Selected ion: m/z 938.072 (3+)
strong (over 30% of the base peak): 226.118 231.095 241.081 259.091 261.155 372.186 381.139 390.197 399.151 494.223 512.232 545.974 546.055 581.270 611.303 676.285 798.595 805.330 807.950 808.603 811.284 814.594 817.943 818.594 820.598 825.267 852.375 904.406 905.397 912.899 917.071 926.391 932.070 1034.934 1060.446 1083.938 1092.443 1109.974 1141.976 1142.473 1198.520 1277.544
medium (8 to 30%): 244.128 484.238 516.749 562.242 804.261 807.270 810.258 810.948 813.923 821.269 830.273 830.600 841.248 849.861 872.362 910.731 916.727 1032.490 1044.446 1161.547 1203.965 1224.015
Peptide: EEGTLVDEDKGTDM[+15.9949]DEKVENGDENK [very strong, 99%]
Theoretical neutral mass: 2811.1876 Da; Bonds covered: 14 of 24; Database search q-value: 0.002; Order not shown by the fragments: G3-T4, E8-D9, K10-D15, G21-D22, N24-K25
Identified fragments: 261.155 [y2] | 390.197 [y3] | 562.242 [y5] | 676.285 [y6] | 805.330 [y7] | 904.406 [y8] | 1032.490 [y9] | 516.749 [y9++] | 581.270 [y10++] | 912.899 [y16++] | 1034.934 [y18++] | 1092.443 [y19++] | 1141.976 [y20++] | 1198.520 [y21++] | 1277.544 [y23++] | 259.091 [b2] | 244.128 [y2-NH3] | 372.186 [y3-H2O] | 1083.938 [y19-NH3++] | 1109.974 [y20-CH4SO++] | 241.081 [b2-H2O] | 399.151 [b4-H2O] | 512.232 [b5-H2O] | 611.303 [b6-H2O] | 1060.446 [b19-NH3++] | 231.095 [a2] | 932.070 [precursor-H2O+++] | 1142.473 [y20++ iso1]

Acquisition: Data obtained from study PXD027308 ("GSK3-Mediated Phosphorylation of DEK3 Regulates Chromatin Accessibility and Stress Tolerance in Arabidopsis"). The specimen is from Arabidopsis thaliana. Experimental condition: material: seedling nuclei; time: 10 days old; genotype: DEK3 T313D-GFP (phospho-mimic); treatment: GFP immunoprecipitation; extract: anti-GFP pull-down of cross-linked nuclear extract. Proteins were digested with trypsin. The peptide ions were fragmented by HCD; the mass spectrometer was Q Exactive.